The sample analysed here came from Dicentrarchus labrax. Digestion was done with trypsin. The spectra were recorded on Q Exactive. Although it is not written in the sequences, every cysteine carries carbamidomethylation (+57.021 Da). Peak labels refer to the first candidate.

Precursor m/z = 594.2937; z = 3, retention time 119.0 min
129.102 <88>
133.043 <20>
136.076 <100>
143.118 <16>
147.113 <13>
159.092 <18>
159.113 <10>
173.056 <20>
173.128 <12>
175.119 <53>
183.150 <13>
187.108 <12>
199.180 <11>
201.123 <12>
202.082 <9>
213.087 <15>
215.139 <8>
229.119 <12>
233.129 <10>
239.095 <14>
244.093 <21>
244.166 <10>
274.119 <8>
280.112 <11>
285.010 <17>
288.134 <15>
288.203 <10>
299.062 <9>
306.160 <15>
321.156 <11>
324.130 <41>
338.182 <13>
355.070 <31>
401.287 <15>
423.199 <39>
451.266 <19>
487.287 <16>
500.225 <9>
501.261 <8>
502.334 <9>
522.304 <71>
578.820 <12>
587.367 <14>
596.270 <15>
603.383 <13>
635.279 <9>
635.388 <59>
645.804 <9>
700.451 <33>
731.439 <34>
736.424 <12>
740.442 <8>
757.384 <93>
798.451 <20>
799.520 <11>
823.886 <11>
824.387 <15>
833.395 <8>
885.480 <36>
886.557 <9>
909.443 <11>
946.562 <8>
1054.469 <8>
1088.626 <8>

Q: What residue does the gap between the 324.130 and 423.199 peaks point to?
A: The observed gap, 99.069, agrees with the residue mass of valine (V), 99.068.

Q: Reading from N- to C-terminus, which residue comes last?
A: Arginine, R.

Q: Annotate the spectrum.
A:
136.076,imm. Y
522.304,y4
635.388,y5
175.119,y1
324.130,b3
423.199,b4
885.480,y7
798.451,y6
451.266,y3
338.182,y2
321.156,y2-NH3
635.279,b6

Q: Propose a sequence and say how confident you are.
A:
1. DAHVPDFNSYLALYR [very strong]